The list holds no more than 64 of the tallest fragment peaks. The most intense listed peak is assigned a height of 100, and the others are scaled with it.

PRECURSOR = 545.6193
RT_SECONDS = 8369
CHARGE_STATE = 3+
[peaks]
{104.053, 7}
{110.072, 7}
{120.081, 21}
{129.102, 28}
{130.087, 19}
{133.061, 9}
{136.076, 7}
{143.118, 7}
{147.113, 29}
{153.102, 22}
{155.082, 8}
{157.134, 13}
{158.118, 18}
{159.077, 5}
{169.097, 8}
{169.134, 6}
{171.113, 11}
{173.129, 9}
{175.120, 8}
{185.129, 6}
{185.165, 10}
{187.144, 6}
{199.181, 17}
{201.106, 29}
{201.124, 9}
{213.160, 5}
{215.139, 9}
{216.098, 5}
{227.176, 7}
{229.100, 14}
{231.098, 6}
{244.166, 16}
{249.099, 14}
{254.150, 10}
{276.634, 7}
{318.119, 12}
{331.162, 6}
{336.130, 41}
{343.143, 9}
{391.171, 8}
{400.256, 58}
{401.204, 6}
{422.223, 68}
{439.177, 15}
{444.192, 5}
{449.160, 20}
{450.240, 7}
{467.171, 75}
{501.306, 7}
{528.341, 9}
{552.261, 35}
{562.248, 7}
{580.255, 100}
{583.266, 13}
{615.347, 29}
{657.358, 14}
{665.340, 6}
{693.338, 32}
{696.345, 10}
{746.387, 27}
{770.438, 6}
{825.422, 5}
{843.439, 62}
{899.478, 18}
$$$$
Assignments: 104.05 immonium M; 110.07 immonium H; 129.10 y1-18; 130.09 y1-17; 147.11 y1; 155.08 int(PG); 185.17 int(LV-28); 199.18 int(IL-28); 201.11 int(PM-28); 213.16 int(LV); 216.10 int(NT); 227.18 int(IL); 229.10 int(PM); 249.10 b2; 254.15 int(PGV); 318.12 b3-18; 336.13 b3; 343.14 int(PMN); 400.26 y4; 422.22 y8^2; 439.18 a4; 444.19 int(PMNT); 449.16 b4-18; 467.17 b4; 501.31 y5; 552.26 a5; 562.25 b5-18; 580.26 b5; 615.35 y6; 665.34 a6; 693.34 b6; 746.39 y7; 825.42 y8-18; 843.44 y8
ID: [Gln->pyro-Glu]-QHSMILVPMNTPGVK
Confidence in the match: very strong, 99%
Chemical formula: C72H119N19O20S2; Monoisotopic mass: 1633.8320 Da; Protein match: Acyl-CoA dehydrogenase family member 11 (ACAD11, Q709F0); Neutral mass: 1633.836 Da; Residues the ladder does not order: Q1-H2, P12-V14

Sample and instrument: The sample material stems from Homo sapiens. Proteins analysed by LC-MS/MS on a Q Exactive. The sample: method: Q Exactive, LC-MS/MS. Digestion enzyme: trypsin. Peptide fragmentation: HCD.